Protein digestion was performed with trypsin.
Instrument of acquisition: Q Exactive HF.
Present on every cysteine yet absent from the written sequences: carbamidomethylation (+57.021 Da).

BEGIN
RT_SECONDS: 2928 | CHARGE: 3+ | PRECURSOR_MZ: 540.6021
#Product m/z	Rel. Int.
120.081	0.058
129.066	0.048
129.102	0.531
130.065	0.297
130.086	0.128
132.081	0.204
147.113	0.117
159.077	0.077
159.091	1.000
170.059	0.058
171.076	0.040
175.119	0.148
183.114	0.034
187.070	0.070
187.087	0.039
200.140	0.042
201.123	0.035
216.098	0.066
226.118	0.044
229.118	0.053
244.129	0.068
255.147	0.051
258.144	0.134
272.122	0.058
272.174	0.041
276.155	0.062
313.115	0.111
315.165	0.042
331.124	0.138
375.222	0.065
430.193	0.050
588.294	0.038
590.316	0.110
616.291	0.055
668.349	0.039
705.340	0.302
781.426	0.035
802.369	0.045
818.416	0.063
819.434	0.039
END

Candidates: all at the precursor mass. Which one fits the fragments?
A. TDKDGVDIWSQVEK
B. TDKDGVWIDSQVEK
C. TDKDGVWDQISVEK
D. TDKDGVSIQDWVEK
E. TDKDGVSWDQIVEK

Selected: B, TDKDGVWIDSQVEK. The counts of b and y ions that match are 5 for A, 8 for B, 6 for C, 4 for D and 4 for E.

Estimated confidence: 99%
Fragment annotation: 147.113: y1, 276.155: y2, 375.222: y3, 590.316: y5, 705.340: y6, 818.416: y7, 616.291: b6, 802.369: b7, 129.102: y1-H2O, 130.086: y1-NH3, 258.144: y2-H2O, 588.294: a6, 201.123: ID-CO internal, 216.098: SQ internal, 229.118: ID internal, 244.129: DK internal, 272.122: DGV internal, 313.115: DSQ-H2O internal, 315.165: SQV internal, 331.124: DSQ internal, 430.193: DSQV internal, 159.091: imm W